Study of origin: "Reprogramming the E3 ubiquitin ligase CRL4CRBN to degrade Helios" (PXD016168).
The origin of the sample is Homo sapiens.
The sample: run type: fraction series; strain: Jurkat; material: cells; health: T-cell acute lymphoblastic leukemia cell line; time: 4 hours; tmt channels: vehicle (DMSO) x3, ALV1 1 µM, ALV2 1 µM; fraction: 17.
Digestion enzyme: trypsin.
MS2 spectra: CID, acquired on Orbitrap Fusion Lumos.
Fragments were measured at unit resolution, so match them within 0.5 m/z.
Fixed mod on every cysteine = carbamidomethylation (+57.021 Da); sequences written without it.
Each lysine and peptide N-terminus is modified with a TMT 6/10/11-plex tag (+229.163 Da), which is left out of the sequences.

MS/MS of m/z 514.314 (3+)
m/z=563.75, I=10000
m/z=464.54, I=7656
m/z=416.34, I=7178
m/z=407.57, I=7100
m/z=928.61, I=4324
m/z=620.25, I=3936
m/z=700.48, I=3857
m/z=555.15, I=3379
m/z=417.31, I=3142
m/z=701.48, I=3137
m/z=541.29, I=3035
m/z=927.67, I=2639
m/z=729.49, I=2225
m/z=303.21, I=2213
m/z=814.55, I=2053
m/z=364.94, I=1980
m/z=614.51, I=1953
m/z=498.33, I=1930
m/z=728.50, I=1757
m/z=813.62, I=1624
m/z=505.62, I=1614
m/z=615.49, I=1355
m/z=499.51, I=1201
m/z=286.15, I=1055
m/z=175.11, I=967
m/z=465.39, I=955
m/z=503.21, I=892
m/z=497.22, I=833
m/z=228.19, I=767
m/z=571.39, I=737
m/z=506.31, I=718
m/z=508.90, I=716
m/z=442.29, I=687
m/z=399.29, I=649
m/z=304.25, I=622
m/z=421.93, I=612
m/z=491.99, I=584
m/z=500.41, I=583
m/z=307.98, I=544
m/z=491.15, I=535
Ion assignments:
y1 +R 175.11
y2 +Q 303.21
y3 +L 416.34
y5 +VV 614.51
y5^2 307.98
y6 +N 728.50
y6^2 364.94
b2 +VI 442.29
b3 +E 571.39
b4 +E 700.48
b5 +L 813.62
b5^2 407.57
b6 +N 927.67
b6^2 464.54
b8^2 +VV 563.75
b9^2 +L 620.25
y3-NH3 399.29
y4-NH3 498.33
y2-NH3 or b3^2 286.15
Peptide call: VIEELNVVLQR, probability 0.99
PTMs: only the fixed ones; Calculated mass: 1539.9187 Da; Share of listed intensity explained: 64%; Bond coverage: 8 of 10; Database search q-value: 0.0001; From protein: Arf-GAP with Rho-GAP domain, ANK repeat and PH domain-containing protein 2 (ARAP2, Q8WZ64); Taxon: Homo sapiens; Neutral mass: 1539.920 Da